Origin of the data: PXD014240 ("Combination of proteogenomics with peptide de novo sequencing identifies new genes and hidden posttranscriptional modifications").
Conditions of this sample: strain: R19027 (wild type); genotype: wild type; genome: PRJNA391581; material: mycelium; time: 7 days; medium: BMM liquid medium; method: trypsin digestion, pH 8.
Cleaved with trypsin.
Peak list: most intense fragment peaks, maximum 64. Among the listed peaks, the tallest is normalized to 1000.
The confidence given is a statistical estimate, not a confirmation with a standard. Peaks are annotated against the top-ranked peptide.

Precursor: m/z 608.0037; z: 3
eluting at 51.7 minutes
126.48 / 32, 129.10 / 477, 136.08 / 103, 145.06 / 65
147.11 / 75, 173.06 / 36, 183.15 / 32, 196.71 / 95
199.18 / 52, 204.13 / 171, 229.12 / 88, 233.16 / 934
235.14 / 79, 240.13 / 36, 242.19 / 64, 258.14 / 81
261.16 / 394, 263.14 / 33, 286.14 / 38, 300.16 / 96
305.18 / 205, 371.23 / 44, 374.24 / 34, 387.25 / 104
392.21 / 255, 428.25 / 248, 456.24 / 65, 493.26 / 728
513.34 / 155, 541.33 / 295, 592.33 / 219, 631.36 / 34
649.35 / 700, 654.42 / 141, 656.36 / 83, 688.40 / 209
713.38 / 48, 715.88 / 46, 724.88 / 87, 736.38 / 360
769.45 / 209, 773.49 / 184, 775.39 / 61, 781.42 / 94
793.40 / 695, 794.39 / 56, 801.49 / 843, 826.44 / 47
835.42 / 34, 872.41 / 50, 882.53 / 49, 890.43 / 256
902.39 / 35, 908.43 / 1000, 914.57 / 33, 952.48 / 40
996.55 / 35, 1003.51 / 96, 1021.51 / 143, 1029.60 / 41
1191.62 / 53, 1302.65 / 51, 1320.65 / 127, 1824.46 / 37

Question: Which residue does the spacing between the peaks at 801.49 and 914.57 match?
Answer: Observed difference: 113.08. Matching residue: leucine or isoleucine (L/I). Residue mass: 113.08.

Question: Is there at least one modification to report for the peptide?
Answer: No, none to report.

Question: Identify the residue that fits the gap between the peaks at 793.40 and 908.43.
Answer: Gap of 115.03 observed, consistent with residue mass 115.03 for aspartate (D).

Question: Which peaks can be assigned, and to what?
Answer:
- 147.11: y1 +K
- 204.13: y2 +G
- 305.18: y3 +T
- 392.21: y4 +S
- 493.26: y5 +T
- 592.33: y6 +V
- 649.35: y7 +G
- 736.38: y8 +S
- 793.40: y9 +G
- 908.43: y10 +D
- 1021.51: y11 +I
- 1191.62: y13 +GI
- 1320.65: y14 +E
- 724.88: y15 2+ +K
- 781.42: y16 2+ +L
- 261.16: b2 +FL
- 374.24: b3 +L
- 688.40: b6 +KEG
- 801.49: b7 +I
- 914.57: b8 +I
- 1029.60: b9 +D
- 129.10: y1-H2O
- 775.39: y9-H2O
- 890.43: y10-H2O
- 1003.51: y11-H2O
- 1302.65: y14-H2O
- 715.88: y15-H2O 2+
- 656.36: b13-H2O 2+
- 233.16: a2
- 773.49: a7
- 145.06: GS internal
- 173.06: DG internal
- 229.12: ID internal
- 240.13: KE-H2O internal
- 242.19: LK internal
- 258.14: KE internal
- 286.14: IDG internal
- 300.16: EGI internal
- 371.23: LKE internal
- 428.25: LKEG internal

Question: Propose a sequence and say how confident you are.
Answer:
1. FLLKEGIIDGSGVTSTGK (very high, 99%)

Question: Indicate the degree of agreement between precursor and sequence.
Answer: Since the calculated m/z is 608.0034, the error works out to +0.5 ppm.

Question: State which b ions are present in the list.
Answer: b2, b3, b6, b7, b8 and b9.

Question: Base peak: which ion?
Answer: The ion y10 accounts for m/z 908.43: the last 10 residues (DGSGVTSTGK), charge 1+.